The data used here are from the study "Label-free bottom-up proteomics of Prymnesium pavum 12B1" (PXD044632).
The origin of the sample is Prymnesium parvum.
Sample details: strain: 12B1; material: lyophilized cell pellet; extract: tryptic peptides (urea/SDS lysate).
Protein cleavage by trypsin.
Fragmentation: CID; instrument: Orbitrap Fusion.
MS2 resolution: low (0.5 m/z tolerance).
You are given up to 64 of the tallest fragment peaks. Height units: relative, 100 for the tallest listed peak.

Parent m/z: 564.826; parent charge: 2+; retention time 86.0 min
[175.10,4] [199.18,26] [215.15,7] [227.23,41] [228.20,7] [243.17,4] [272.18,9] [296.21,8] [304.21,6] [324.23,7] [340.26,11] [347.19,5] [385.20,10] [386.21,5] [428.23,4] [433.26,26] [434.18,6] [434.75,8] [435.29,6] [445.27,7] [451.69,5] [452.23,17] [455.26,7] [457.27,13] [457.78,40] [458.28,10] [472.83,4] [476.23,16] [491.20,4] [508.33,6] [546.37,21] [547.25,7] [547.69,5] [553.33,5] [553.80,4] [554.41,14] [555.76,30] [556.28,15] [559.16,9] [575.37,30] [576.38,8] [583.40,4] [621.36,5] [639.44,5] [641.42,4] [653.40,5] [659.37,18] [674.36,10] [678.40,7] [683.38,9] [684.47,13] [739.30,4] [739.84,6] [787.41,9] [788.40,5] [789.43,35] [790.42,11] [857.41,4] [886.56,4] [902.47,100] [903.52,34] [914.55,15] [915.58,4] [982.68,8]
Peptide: LLLDVVEAEK 99%
PTMs: none | Calculated mass: 1127.6438 Da | Intensity explained: 52% | Backbone bonds with an ion: 8 of 9 | Protein match: Coiled-coil domain-containing protein 40 (AB1Y20_016638, A0AB34IAQ2) | Neutral mass: 1127.637 Da
Peak labels: a2 = 199.18, b2 = 227.23, b3 = 340.26, y3 = 347.19, y8(2+) = 452.23, b4 = 455.26, y4 = 476.23, y9(2+) = 508.33, b5 = 554.41, precursor-18(2+) = 555.76, y5 = 575.37, y5 13C = 576.38, b6 = 653.40, y6 = 674.36, y7 = 789.43, y7 13C = 790.42, y8 = 902.47, y8 13C = 903.52, b9 = 982.68